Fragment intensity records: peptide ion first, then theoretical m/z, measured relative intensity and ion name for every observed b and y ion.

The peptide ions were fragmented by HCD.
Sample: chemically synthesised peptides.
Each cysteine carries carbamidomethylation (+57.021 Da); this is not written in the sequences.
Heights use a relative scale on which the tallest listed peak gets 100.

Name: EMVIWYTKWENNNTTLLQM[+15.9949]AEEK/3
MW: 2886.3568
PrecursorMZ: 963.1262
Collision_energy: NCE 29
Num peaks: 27
147.1128 11 y1
261.0904 100 b2
276.1554 14 y2
360.1588 96 b3
405.1980 11 y3
473.2428 21 b4
476.2351 21 y4
623.2705 32 y5
659.3221 14 b5
683.8287 7 b10^2+
751.3291 36 y6
761.3643 7 y13^2+
822.3855 14 b6
864.4131 54 y7
905.4169 7 b14^2+
923.4332 11 b7
977.4972 39 y8
1033.4966 18 y17^2+
1078.5449 29 y9
1115.0282 25 y18^2+
1179.5925 18 y10
1208.0679 25 y19^2+
1237.6074 7 b9
1264.6100 11 y20^2+
1293.6355 11 y11
1407.6785 7 y12
1521.7213 11 y13

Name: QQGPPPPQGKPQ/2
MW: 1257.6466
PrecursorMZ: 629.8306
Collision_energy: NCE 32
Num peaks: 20
147.0764 10 y1
244.1292 96 y2
257.1244 26 b2
314.1459 11 b3
327.6821 3 y6^2+
372.2242 6 y3
376.2085 17 y7^2+
424.7349 27 y8^2+
429.2456 12 y4
473.2613 43 y9^2+
501.7720 5 y10^2+
556.7960 6 b11^2+
557.3042 6 y5
654.3569 34 y6
751.4097 99 y7
848.4625 100 y8
887.4370 2 b9
945.5153 35 y9
1002.5367 46 y10
1015.5320 2 b10

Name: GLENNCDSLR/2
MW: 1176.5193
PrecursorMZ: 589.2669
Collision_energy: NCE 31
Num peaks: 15
171.1128 49 b2
175.1190 31 y1
288.2030 12 y2
300.1554 8 b3
375.2350 41 y3
382.6714 6 y6^2+
414.1983 1 b4
439.6929 2 y7^2+
490.2620 39 y4
504.2142 3 y8^2+
528.2413 1 b5
650.2927 55 y5
764.3356 56 y6
878.3785 100 y7
1007.4211 76 y8

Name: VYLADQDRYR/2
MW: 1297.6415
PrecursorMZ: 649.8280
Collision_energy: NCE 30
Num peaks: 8
175.1190 33 y1
263.1390 56 b2
338.1823 11 y2
369.1881 100 y5^2+
376.2231 11 b3
494.2834 56 y3
518.7621 22 y8^2+
600.2938 33 y9^2+

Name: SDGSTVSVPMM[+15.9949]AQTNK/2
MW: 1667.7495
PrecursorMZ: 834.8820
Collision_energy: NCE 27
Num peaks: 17
260.0877 5 b3
261.1557 1 y2
347.1198 3 b4
362.2034 4 y3
448.1674 2 b5
468.7175 2 y8^2+
490.2620 3 y4
547.2358 4 b6
561.2991 4 y5
634.2679 3 b7
708.3345 2 y6
733.3363 3 b8
936.4277 100 y8
1035.4962 13 y9
1122.5282 42 y10
1221.5966 10 y11
1322.6443 4 y12

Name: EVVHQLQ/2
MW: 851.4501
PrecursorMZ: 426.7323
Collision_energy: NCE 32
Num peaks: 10
147.0764 100 y1
229.1183 10 b2
260.1605 8 y2
388.2191 8 y3
465.2456 22 b4
525.2780 14 y4
593.3042 24 b5
624.3464 16 y5
706.3882 8 b6
723.4148 2 y6

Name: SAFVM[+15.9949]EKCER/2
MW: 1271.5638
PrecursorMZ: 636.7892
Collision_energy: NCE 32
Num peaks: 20
159.0764 23 b2
175.1190 22 y1
304.1616 7 y2
306.1448 100 b3
405.2133 13 b4
434.6862 33 y6^2+
464.1922 33 y3
484.2204 48 y7^2+
552.2487 3 b5
557.7546 76 y8^2+
592.2872 39 y4
593.2732 19 y9^2+
681.2913 2 b6
721.3298 52 y5
809.3862 1 b7
868.3652 62 y6
967.4336 32 y7
969.4169 1 b8
1098.4595 2 b9
1114.5020 10 y8

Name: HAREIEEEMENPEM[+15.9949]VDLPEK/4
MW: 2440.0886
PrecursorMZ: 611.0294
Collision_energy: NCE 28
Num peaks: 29
147.1128 7 y1
276.1554 2 y2
368.6905 2 b6^2+
373.2082 35 y3
424.2151 5 y7^2+
433.2118 9 b7^2+
486.2922 15 y4
488.7364 2 y8^2+
489.2174 5 b12^3+
497.7331 56 b8^2+
537.2628 45 y9^2+
563.2533 35 b9^2+
594.2843 5 y10^2+
601.3192 16 y5
614.2662 6 b15^3+
627.7746 71 b10^2+
684.7961 100 b11^2+
700.3876 24 y6
736.3737 6 b6
797.8438 9 b13^2+
847.4230 52 y7
865.4163 5 b7
871.3615 2 b14^2+
976.4656 7 y8
994.4589 16 b8
1073.5183 5 y9
1125.4994 5 b9
1254.5419 4 b10
1368.5848 1 b11

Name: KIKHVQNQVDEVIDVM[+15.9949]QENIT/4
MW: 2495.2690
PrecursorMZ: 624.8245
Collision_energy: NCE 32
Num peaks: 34
120.0655 90 y1
233.1496 8 y2
242.1863 5 b2
359.2172 1 b9^3+
370.2813 5 b3
397.5595 2 b10^3+
424.7587 3 b7^2+
440.5737 2 b11^3+
473.5965 2 b12^3+
476.2351 1 y4
488.7880 17 b8^2+
538.3222 25 b9^2+
549.6335 6 b14^3+
582.6563 2 b15^3+
595.8356 39 b10^2+
604.2937 4 y5
606.4086 5 b5
631.6682 5 b16^3+
660.3569 100 b11^2+
674.3543 4 b17^3+
709.8912 96 b12^2+
717.3685 2 b18^3+
734.4672 3 b6
751.3291 2 y6
755.3828 2 b19^3+
766.4332 17 b13^2+
823.9467 51 b14^2+
873.4809 30 b15^2+
946.9986 16 b16^2+
976.5687 2 b8
1011.0278 5 b17^2+
1132.5706 4 b19^2+
1190.6641 2 b10
1319.7067 2 b11

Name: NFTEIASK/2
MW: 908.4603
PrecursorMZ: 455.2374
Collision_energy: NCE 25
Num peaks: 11
147.1128 4 y1
234.1448 12 y2
262.1186 21 b2
305.1819 20 y3
324.6818 2 y6^2+
363.1663 2 b3
398.2160 6 y7^2+
418.2660 14 y4
547.3086 23 y5
648.3563 100 y6
795.4247 8 y7

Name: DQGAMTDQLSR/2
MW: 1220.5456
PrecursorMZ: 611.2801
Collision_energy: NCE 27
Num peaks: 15
175.1190 3 y1
244.0928 43 b2
262.1510 8 y2
301.1143 31 b3
372.1514 18 b4
375.2350 5 y3
503.1919 3 b5
503.2936 8 y4
553.7666 1 y10^2+
604.2396 1 b6
618.3206 16 y5
719.3682 42 y6
850.4088 60 y7
921.4459 18 y8
978.4673 100 y9

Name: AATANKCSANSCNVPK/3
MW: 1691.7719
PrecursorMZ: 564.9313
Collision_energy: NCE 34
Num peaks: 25
143.0815 34 b2
147.1128 16 y1
244.1292 10 b3
244.1656 100 y2
343.2340 7 y3
352.6734 3 y6^2+
429.2092 4 b5
457.2769 6 y4
557.3042 4 b6
568.7448 3 y10^2+
617.3076 14 y5
632.7923 14 y11^2+
689.8137 27 y12^2+
704.3396 31 y6
717.3348 9 b7
725.3323 20 y13^2+
775.8561 30 y14^2+
804.3669 6 b8
811.3747 5 y15^2+
818.3825 36 y7
875.4040 2 b9
889.4196 11 y8
976.4517 18 y9
1136.4823 25 y10
1264.5773 4 y11